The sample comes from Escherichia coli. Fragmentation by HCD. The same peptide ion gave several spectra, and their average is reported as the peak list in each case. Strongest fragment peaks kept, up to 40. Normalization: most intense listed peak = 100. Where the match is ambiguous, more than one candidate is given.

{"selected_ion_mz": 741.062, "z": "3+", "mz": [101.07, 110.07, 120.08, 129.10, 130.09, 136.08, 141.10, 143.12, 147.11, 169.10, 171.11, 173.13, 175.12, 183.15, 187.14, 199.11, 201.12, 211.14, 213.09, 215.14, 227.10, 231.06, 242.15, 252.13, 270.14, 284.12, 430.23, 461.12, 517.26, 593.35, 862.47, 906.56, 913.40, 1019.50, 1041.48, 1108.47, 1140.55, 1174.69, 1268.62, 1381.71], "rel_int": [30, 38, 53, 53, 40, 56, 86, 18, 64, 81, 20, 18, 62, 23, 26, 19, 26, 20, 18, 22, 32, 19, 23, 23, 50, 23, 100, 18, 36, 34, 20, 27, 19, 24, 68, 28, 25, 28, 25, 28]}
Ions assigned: 147.11 y1 +K | 430.23 y4 +PGE | 517.26 y5 +S | 1041.48 y9 | 1140.55 y10 +V | 1268.62 y11 +Q | 1381.71 y12 +I | 169.10 b2 +PA | 270.14 b3 +T | 129.10 y1-H2O | 130.09 y1-NH3 | 252.13 b3-H2O | 141.10 a2 | 242.15 a3 | 143.12 GL-CO internal | 171.11 GL internal | 173.13 LS-CO internal | 187.14 TL-CO internal | 201.12 LS internal | 215.14 TL internal | 284.12 PGE internal | 101.07 immonium Q | 136.08 immonium Y
Proposed peptides: {"PATLSTGLVIQVPEYLSPGEK + a sodium ion in place of a proton (+21.982 Da) (site open)": "90%"}
Source protein: Elongation factor P-like protein (yeiP, P0A6N8)
Residues: 155-175